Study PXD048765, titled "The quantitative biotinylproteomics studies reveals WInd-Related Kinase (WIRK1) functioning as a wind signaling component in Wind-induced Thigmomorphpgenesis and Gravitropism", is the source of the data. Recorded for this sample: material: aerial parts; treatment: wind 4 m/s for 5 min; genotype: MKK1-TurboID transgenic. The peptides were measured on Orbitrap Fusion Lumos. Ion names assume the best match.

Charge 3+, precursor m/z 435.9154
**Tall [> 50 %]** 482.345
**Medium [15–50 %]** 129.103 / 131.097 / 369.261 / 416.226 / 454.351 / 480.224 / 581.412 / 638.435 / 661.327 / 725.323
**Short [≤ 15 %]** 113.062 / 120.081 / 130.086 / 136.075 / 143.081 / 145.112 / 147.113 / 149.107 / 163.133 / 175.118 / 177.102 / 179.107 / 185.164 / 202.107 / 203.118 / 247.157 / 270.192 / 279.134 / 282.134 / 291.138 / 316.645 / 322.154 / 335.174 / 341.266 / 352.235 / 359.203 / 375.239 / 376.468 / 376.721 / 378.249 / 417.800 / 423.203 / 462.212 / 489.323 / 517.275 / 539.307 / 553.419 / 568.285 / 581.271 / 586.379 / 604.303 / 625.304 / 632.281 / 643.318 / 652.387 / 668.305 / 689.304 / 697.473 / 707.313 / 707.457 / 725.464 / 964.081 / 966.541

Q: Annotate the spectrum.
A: 175.118: y_1+, 270.192: b_2+, 282.134: y_5-H2O++, 291.138: y_5++, 322.154: y_2+, 341.266: a_3+, 352.235: b_3-NH3+, 359.203: y_3-CH4SO+, 369.261: b_3+, 416.226: y_4-CH4SO+, 423.203: y_3+, 454.351: a_4+, 462.212: y_4-H2O+, 480.224: y_4+, 482.345: b_4+, 517.275: y_5-CH4SO+, 553.419: a_5+, 581.271: y_5+, 581.412: b_5+, 604.303: y_6-CH4SO+, 638.435: b_6+, 661.327: y_7-CH4SO+, 668.305: y_6+, 697.473: a_7+, 707.313: y_7-H2O+, 707.457: b_7-H2O+, 725.323: y_7+, 725.464: b_7+

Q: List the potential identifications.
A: RLVLVGSTGTM[+15.9949]R (confident)

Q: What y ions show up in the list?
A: y1, y2, y3, y4, y5, y6 and y7.

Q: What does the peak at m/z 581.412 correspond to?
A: The peak at m/z 581.412 belongs to b_5+, i.e. the first 5 residues (RLVLV), charge 1+.

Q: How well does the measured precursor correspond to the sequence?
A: The calculated m/z equals 435.9151; accordingly, the error equals +0.7 ppm.